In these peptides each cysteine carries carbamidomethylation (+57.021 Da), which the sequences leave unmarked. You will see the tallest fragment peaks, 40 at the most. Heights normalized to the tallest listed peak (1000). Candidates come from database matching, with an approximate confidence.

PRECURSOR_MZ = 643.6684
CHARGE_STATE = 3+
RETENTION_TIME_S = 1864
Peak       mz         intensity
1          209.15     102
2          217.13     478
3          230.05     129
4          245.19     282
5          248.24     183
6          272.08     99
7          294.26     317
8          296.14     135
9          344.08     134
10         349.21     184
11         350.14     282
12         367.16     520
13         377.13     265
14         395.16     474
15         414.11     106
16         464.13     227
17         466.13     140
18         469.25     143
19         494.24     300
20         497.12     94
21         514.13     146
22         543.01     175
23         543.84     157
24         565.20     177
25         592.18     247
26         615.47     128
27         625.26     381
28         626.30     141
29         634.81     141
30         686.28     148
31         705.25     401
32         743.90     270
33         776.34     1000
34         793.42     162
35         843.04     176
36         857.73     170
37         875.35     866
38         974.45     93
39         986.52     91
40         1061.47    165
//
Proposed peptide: MLVVGDQEAENGAVNVRK, 90%
Mods: none
Monoisotopic mass: 1927.9786 Da
Error: +2.5 ppm
Intensity explained: 22%
Protein: Threonine--tRNA ligase 1 (thrS, P18255)
Position in protein: 602-619
Taxon: Bacillus subtilis
Specificity: one end was not made by the enzyme
Order not fixed by the main ion series: M1-L2, G5-A9, N11-K18
Peaks accounted for:
857.73	y8
986.52	y9
494.24	y9++
743.90	y14++
793.42	y15++
843.04	y16++
245.19	b2
217.13	a2
344.08	y6++ or b3
615.47	y5 or b6

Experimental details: Source organism: Bacillus subtilis subsp. subtilis NCIB 3610 = ATCC 6051 = DSM 10. Recorded for this sample: strain: NCIB 3610; material: pellicle biofilm cells; time: 28 h. The protein sample was treated with trypsin for digestion. Fragmentation was done with HCD. MS2 resolution: low (0.5 m/z tolerance).